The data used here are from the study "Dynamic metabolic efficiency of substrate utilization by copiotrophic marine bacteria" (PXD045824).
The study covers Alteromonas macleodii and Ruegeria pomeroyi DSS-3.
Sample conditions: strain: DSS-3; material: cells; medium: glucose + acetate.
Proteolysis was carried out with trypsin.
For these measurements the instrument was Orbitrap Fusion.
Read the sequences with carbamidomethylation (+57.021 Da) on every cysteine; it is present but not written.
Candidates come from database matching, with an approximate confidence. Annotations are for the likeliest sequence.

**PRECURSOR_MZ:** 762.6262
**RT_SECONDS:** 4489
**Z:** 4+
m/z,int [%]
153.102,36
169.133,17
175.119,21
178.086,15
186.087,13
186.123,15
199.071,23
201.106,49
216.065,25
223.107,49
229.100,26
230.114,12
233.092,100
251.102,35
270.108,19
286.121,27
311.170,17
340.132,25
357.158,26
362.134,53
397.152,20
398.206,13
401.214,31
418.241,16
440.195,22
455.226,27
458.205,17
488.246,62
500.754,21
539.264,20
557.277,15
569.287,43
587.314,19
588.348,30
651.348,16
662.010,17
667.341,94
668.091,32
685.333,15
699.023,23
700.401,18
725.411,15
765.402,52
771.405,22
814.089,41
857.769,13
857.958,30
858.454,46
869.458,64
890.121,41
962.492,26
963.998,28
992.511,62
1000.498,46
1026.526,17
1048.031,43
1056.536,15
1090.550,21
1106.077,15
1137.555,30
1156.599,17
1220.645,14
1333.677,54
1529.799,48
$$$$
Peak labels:
233.092: b2-H2O
667.341: y13 2+
869.458: y9
992.511: y20 2+
1333.677: y13
362.134: b3-H2O
765.402: y15 2+
223.107: a2
201.106: int(PM-CO)
1529.799: y15
1000.498: y10
858.454: y17 2+ 13C
1048.031: y21-NH3 2+
569.287: y11 2+
814.089: y25 3+
890.121: y27 3+
251.102: b2
401.214: y4-NH3
857.958: y17 2+
588.348: y6
1137.555: y11
963.998: y19 2+
286.121: int(PMG)
357.158: int(PMGA)
229.100: int(PM)
771.405: y23 3+
500.754: y10 2+
175.119: y1
270.108: int(GPD)
458.205: int(PMGAT)
662.010: y20 3+
1156.599: y23 2+
418.241: y4
725.411: y7
557.277: int(PMGATV)
1106.077: y22 2+
186.123: int(GK)
1056.536: y21 2+
857.769: y26 3+
398.206: y8-NH3 2+
230.114: int(GAT)
Sequence: YSEPMGATVQGPDGKPVPVHMGSHGIGVSR - very high, 99%
Elemental formula: C131H207N39O41S2; Theoretical neutral mass: 3046.4753 Da; Mass error: +0.1 ppm; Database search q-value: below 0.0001; Protein match: Proline--tRNA ligase (proS, Q5LUD3); Residues: 294-323; Measured neutral mass: 3046.476 Da
Probably mixed in: ANTM[Oxidation]QFDLVSPER (2+), giving b2 186.087, y4 488.246, y5 587.314, y6 700.401, y8 962.492, y9 1090.550